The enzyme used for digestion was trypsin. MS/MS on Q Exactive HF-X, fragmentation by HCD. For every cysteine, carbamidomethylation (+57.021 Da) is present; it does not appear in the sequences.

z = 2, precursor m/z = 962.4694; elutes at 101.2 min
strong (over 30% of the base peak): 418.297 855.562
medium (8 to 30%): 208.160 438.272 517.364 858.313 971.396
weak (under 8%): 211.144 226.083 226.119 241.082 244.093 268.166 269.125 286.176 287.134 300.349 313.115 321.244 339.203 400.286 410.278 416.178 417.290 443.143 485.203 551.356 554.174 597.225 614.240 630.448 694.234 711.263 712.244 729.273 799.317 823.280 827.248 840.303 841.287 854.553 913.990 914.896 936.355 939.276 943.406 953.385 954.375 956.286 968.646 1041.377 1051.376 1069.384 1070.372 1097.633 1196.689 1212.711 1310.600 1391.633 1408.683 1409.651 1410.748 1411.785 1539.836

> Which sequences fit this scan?
ATNES[Phospho]EDEIPQLVPIGK[Label:2H(4)] 99%

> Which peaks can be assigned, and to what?
208.160: y2; 211.144: internal-IP; 226.083: internal-NE-18; 226.119: internal-PQ; 244.093: internal-NE; 268.166: internal-PIG; 269.125: b3-18; 287.134: b3; 321.244: y3; 339.203: internal-IPQ; 400.286: y4-18; 416.178: b4; 418.297: y4; 438.272: internal-PQLV; 485.203: b5-98; 517.364: y5; 614.240: b6-98; 630.448: y6; 729.273: b7-98; 827.248: b7; 855.562: y8; 858.313: b8-98; 956.286: b8; 968.646: y9; 971.396: b9-98; 1041.377: a9; 1051.376: b9-18; 1069.384: b9; 1212.711: y11; 1539.836: y14-98

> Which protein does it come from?
Ribosomal L1 domain-containing protein 1 (RSL1D1, O76021), residues 357 to 373.